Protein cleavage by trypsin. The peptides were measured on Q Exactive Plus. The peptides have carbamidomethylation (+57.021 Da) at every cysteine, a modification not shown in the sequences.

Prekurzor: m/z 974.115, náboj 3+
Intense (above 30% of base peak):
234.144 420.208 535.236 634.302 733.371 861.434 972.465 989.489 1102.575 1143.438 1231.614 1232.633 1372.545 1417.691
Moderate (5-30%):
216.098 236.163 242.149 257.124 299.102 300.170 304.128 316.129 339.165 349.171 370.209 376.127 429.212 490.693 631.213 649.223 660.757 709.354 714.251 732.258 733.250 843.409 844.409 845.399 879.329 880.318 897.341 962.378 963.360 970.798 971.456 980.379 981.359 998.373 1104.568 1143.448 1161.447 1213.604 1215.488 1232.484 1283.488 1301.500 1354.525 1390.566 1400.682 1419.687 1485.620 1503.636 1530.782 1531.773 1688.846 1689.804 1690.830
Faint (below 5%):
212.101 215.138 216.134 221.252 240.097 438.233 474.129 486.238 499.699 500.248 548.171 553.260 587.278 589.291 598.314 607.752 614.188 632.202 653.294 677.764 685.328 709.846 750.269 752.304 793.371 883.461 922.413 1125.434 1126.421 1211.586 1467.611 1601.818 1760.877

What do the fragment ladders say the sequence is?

Since the precursor at m/z 974.115 has charge 3+, its neutral mass is 2919.323 Da.

y-ion series, C-terminus onward, starting at 19.018 (water plus a proton):
y2 234.144: +215.126 = a gap consistent with K + S
y3 349.171: +115.027 = D
y4 420.208: +71.037 = A
y5 535.236: +115.028 = D
y6 634.302: +99.066 = V
y7 733.371: +99.069 = V
y8 861.434: +128.063 = Q
y9 989.489: +128.055 = Q
y10 1102.575: +113.086 = L/I
y11 1231.614: +129.039 = E
y12 1417.691: +186.077 = W
y13 1530.782: +113.091 = L/I
y14 1601.818: +71.036 = A
y15 1688.846: +87.028 = S
Step from the last y ion to MH+: 1231.48 = a gap, left open

Beginning at a proton (1.007), read the b ions from the N-terminus:
b2 216.098: +215.091 = a gap consistent with N + T, or Q + S
b3 376.127: +160.029 = C(+57.02)
b5 548.171: +172.044 = a gap consistent with D + G
b6 649.223: +101.052 = T
b7 750.269: +101.046 = T
b8 897.341: +147.072 = F
b9 998.373: +101.032 = T
b10 1161.447: +163.074 = Y
b11 1232.484: +71.037 = A
b13 1390.566: +158.082 = a gap consistent with A + S, or G + T
b14 1503.636: +113.070 = L/I

What the steps support is [215.091]C[172.044]TTFTYASALWELQQVVDAD[215.126]; they leave the rest open. L is written for L/I.

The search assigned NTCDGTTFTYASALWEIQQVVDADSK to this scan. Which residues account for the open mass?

The gap of 215.091 is NT, calculated 215.091.
The gap of 172.044 is DG, calculated 172.048.
The gap of 215.126 is SK, calculated 215.127.
Its calculated mass is 2919.323 Da, and the precursor gives 2919.323.

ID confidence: 99%
Matched peaks:
b_2	216.098
y_2-H2O	216.134
y_2	234.144
int IQ	242.149
int QQ	257.124
int LW	300.170
int WE	316.129
y_3	349.171
int IQQ	370.209
b_3	376.127
y_4	420.208
int LWE	429.212
b_4-NH3	474.129
y_9-H2O++	486.238
int ALWE	500.248
y_5	535.236
b_5	548.171
b_6-H2O	631.213
b_6-NH3	632.202
y_6	634.302
b_6	649.223
y_12++	709.354
b_7-H2O	732.258
b_7-NH3	733.250
y_7	733.371
b_7	750.269
y_8-H2O	843.409
y_8-NH3	844.409
y_8	861.434
b_8-H2O	879.329
b_8-NH3	880.318
b_8	897.341
y_9-NH3	972.465
b_9-H2O	980.379
b_9-NH3	981.359
y_9	989.489
b_9	998.373
y_10	1102.575
b_10-H2O	1143.438
b_10	1161.447
y_11-H2O	1213.604
y_11	1231.614
b_11	1232.484
b_12-H2O	1301.500
b_13-H2O	1372.545
b_13	1390.566
y_12-NH3	1400.682
y_12	1417.691
b_14-H2O	1485.620
b_14	1503.636
y_13	1530.782
y_13 iso1	1531.773
y_14	1601.818
y_15	1688.846